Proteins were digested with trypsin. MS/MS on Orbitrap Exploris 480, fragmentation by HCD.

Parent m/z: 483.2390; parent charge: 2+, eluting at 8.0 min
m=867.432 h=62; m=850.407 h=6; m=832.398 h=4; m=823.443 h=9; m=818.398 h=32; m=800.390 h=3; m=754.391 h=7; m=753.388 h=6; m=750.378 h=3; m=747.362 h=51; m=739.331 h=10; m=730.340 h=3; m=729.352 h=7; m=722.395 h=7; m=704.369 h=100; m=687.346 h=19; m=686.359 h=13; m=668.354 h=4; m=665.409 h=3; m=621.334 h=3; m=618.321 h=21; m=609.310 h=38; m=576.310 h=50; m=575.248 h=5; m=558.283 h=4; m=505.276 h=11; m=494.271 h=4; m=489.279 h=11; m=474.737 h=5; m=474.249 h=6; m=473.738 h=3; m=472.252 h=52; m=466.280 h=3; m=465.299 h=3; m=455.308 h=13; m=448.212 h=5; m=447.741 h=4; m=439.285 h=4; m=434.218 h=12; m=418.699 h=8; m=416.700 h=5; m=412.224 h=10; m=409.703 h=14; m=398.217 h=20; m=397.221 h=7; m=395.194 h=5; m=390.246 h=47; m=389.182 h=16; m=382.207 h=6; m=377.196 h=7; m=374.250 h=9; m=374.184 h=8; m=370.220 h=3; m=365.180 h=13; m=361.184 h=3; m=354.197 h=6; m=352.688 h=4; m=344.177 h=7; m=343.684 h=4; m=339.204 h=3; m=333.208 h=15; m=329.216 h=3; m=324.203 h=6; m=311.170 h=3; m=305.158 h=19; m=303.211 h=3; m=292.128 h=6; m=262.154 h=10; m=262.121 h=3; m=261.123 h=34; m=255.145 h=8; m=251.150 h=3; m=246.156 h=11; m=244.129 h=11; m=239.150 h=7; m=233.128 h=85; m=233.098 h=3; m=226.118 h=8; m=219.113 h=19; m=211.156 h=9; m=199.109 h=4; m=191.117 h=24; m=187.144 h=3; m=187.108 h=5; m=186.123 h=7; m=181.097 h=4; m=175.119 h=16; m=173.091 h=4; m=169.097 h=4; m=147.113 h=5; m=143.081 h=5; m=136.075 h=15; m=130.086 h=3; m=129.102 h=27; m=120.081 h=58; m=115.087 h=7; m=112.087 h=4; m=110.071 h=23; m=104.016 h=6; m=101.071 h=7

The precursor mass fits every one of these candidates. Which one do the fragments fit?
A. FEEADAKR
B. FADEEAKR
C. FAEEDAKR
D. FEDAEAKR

C.

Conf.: 99%
Peak identities:
120.081 F immonium
472.252 y4-NH3
747.362 y6
818.398 y7
191.117 a2
618.321 y5
219.113 b2
175.119 y1
409.703 y7++
365.180 y6-H2O++
489.279 y4
374.250 y3
374.184 y6++
729.352 y6-H2O
112.087 R-NH3 immonium
303.211 y2
730.340 y6-NH3
800.390 y7-H2O